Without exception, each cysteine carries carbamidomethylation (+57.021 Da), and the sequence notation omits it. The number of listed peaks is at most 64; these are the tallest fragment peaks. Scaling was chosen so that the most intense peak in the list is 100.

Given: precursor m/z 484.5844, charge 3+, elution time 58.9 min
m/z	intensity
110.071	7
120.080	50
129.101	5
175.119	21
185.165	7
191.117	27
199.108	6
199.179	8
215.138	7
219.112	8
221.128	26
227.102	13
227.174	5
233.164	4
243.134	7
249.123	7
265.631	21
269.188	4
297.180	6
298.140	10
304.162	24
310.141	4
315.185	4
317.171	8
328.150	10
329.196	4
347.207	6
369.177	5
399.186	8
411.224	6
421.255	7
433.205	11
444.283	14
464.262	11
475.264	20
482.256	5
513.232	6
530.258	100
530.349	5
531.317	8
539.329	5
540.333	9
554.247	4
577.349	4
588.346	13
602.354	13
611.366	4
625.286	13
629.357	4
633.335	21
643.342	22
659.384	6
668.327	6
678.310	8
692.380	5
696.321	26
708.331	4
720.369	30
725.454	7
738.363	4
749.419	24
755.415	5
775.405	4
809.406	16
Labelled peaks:
ion	m/z
y1	175.119
y4 2+	265.631
b3	298.140
y2	304.162
internal PET-H2O	310.141
internal PET	328.150
b4	399.186
internal PEAI	411.224
y3	433.205
y4-NH3	513.232
y4	530.258
internal PETPE	554.247
b6	625.286
y5	643.342
a7	668.327
b7-H2O	678.310
b7	696.321
b8	809.406
Call: APETPEAILPEER
Reliability: 99%
Formula: C63H102N16O23
Calculated monoisotopic mass: 1450.7304 Da
Precursor mass error: +0.7 ppm
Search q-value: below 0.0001
Source protein: Uncharacterized protein (TGME49_217680, S8EUV4)
Residues: 1865-1877
Measured neutral mass: 1450.731 Da
Residues the ladder does not order: A1-E3, P5-E6
Likely co-fragmented peptide: AFFASPSLK (2+, m/z 484.26): b2 219.112, y4 444.283, y5 531.317, y6 602.354, b7 708.331, y7 749.419

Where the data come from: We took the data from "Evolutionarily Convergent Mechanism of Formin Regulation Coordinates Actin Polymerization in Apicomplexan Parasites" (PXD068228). The analysed material came from Toxoplasma gondii ME49. Experimental condition: strain: ME49; extract: in-gel tryptic digest. The digestion used trypsin. Analysis was carried out on Orbitrap Eclipse.